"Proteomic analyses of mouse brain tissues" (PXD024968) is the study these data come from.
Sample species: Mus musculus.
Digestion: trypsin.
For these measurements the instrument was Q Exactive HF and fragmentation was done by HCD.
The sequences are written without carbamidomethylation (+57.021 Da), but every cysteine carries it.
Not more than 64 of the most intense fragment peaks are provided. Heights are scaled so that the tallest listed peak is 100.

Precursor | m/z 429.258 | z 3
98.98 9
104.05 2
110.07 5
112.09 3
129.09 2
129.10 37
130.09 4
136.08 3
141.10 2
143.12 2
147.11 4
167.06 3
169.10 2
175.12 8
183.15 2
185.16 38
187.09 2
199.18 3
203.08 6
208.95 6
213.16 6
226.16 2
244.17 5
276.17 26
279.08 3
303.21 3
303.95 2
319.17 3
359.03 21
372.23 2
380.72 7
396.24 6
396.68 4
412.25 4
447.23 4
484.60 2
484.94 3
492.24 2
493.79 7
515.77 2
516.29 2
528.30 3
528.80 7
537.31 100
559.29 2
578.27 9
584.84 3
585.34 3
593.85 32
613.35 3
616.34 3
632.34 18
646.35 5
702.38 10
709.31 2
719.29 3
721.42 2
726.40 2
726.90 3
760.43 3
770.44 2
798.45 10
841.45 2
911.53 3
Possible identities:
1) VISKRPISETR [0.99]
Chemical formula: C55H100N18O17
Calculated monoisotopic mass: 1284.7514 Da
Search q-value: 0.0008
Precursor neutral mass: 1284.752 Da
Residues whose order the peaks leave open: K4-R5, P6-I7, S8-E9
Assigned peaks: 112.09 -> immonium R-NH3, 175.12 -> y1, 185.16 -> a2, 213.16 -> b2, 276.17 -> y2, 396.24 -> y10^3, 492.24 -> y4, 493.79 -> y8^2, 528.30 -> y9-H2O^2, 537.31 -> y9^2, 584.84 -> y10-H2O^2, 585.34 -> y10-NH3^2, 593.85 -> y10^2, 702.38 -> y6, 841.45 -> y7-NH3